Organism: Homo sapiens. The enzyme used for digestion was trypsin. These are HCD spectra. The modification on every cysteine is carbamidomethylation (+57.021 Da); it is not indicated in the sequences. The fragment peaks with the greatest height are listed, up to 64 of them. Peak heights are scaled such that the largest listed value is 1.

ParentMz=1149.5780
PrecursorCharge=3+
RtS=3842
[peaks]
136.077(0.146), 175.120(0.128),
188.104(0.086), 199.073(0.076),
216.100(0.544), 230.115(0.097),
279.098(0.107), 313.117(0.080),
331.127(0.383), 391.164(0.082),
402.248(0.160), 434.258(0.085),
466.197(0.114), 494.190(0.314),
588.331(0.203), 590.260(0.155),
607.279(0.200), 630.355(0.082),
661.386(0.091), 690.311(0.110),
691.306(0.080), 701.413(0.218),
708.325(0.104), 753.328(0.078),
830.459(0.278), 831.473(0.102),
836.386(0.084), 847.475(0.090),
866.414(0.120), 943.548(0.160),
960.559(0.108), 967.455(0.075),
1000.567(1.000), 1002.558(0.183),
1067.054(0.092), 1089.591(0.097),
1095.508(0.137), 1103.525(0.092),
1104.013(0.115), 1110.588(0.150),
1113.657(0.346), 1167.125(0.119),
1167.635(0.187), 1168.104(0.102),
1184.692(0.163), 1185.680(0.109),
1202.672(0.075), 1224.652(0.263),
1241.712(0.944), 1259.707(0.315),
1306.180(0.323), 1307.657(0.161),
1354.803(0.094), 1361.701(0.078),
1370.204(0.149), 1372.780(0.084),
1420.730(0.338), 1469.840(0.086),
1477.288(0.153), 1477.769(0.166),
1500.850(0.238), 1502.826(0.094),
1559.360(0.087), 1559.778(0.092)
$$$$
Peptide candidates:
1. MKNTDYLTQYDLSEFENIGAIGLELWQVR (near certain)
Mods: none; Calculated mass: 3445.6864 Da; Precursor error: +7.5 ppm; Bonds covered: 16 of 28; Protein's organism: Homo sapiens; Precursor neutral mass: 3445.712 Da; Order taken from the database: M1-D5, Y10-N17, Q27-V28
Ions assigned:
y8: 1000.567
y11: 1241.712
NT internal: 216.100
NTD internal: 331.127
y9: 1113.657
y24-NH3 2+: 1420.730
NTDY internal: 494.190
y6: 830.459
y5: 701.413
y4: 588.331
y25-H2O 2+: 1477.769
y10: 1184.692
y3: 402.248
y7: 943.548
b5: 590.260
imm Y: 136.077
b9: 1095.508
y1: 175.120
b7: 866.414
DY internal: 279.098
y20-NH3 2+: 1168.104
TQ internal: 230.115
y12: 1354.803
b18 2+: 1103.525
NT-CO internal: 188.104
FEN internal: 391.164
NTD-H2O internal: 313.117
b6: 753.328
b8: 967.455